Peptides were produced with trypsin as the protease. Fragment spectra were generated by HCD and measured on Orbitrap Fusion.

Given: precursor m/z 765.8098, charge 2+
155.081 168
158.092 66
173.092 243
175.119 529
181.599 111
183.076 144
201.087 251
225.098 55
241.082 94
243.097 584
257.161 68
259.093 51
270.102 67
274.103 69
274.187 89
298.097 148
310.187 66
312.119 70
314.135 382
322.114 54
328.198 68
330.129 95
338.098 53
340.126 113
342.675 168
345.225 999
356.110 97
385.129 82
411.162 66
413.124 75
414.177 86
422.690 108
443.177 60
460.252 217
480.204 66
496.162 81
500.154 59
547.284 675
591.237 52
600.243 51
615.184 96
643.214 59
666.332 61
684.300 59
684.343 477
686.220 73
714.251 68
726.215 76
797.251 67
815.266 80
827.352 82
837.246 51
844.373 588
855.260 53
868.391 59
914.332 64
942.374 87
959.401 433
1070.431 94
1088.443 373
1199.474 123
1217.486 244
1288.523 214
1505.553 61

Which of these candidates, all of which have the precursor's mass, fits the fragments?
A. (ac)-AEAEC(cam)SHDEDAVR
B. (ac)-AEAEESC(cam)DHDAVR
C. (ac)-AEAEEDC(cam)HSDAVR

Candidate C, (ac)-AEAEEDC(cam)HSDAVR.

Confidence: 99%
Marked peaks:
m/z 345.225: y3
m/z 547.284: y5
m/z 844.373: y7
m/z 243.097: b2
m/z 175.119: y1
m/z 684.343: y6
m/z 959.401: y8
m/z 314.135: b3
m/z 1088.443: y9
m/z 201.087: internal EA
m/z 1217.486: y10
m/z 173.092: internal EA-CO
m/z 460.252: y4
m/z 1288.523: y11
m/z 342.675: y6++
m/z 298.097: internal C(cam)H
m/z 183.076: internal EA-H2O
m/z 1199.474: y10-H2O
m/z 340.126: internal HSD
m/z 422.690: y7++
m/z 330.129: internal EAE
m/z 241.082: internal EE-H2O
m/z 1070.431: y9-H2O
m/z 274.187: y2
m/z 942.374: y8-NH3
m/z 414.177: y7-NH3++
m/z 827.352: y7-NH3
m/z 385.129: internal C(cam)HS
m/z 413.124: internal DC(cam)H
m/z 312.119: internal EAE-H2O
m/z 274.103: internal SDA
m/z 257.161: y2-NH3
m/z 328.198: y3-NH3
m/z 270.102: internal C(cam)H-CO
m/z 411.162: internal HSDA
m/z 480.204: y8++
m/z 158.092: y1-NH3
m/z 666.332: y6-H2O
m/z 443.177: b4
m/z 500.154: internal DC(cam)HS
m/z 225.098: internal HS
m/z 322.114: internal HSD-H2O
m/z 259.093: internal EE
m/z 600.243: y10-H2O++